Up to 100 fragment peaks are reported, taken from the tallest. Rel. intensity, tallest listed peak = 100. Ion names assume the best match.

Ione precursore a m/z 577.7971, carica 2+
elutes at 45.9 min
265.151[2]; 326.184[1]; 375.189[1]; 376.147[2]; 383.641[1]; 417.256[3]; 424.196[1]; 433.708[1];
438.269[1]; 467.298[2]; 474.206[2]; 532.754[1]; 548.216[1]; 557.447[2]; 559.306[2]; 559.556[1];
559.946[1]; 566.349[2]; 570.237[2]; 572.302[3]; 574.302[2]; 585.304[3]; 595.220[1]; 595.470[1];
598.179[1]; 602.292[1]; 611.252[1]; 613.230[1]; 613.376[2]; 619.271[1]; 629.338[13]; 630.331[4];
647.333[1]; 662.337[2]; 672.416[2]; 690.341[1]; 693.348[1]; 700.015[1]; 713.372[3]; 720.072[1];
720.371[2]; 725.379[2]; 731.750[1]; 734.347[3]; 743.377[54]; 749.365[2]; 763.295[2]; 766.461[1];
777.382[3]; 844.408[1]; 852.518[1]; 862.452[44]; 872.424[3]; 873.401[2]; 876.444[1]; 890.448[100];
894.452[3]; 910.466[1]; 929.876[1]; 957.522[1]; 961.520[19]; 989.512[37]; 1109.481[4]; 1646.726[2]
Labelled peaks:
| m/z | ion |
|---|---|
| 265.151 | y2 +VF |
| 894.452 | y7 |
| 417.256 | b3 +IFR |
| 629.338 | b5 +PD |
| 743.377 | b6 +N |
| 890.448 | b7 +F |
| 989.512 | b8 +V |
| 876.444 | y7-H2O |
| 725.379 | b6-H2O |
| 872.424 | b7-H2O |
| 873.401 | b7-NH3 |
| 862.452 | a7 |
| 961.520 | a8 |
| 630.331 | b5 iso1 |
Putative IDs:
* IFRPDNFVF (secure)
Modified residues: none
Chemical formula: C57H79N13O13
Calculated mass: 1153.5920 Da
Precursor error: -10.7 ppm
Intensity explained: 78%
Bonds covered: 6 of 8
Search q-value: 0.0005
Precursor neutral mass: 1153.580 Da

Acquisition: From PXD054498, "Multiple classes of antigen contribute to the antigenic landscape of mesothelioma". The origin of the sample is Homo sapiens. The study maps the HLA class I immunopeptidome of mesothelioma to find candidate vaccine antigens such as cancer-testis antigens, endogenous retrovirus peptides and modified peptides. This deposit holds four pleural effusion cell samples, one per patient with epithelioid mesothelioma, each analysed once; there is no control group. The sample: material: pleural effusion cells; clinical group: epithelioid malignant pleural mesothelioma; extract: HLA class I peptides (W6/32 immunoprecipitation). Take into account that no protease digestion was applied to these peptides. What were the spectra measured on? Bruker Daltonics timsTOF series.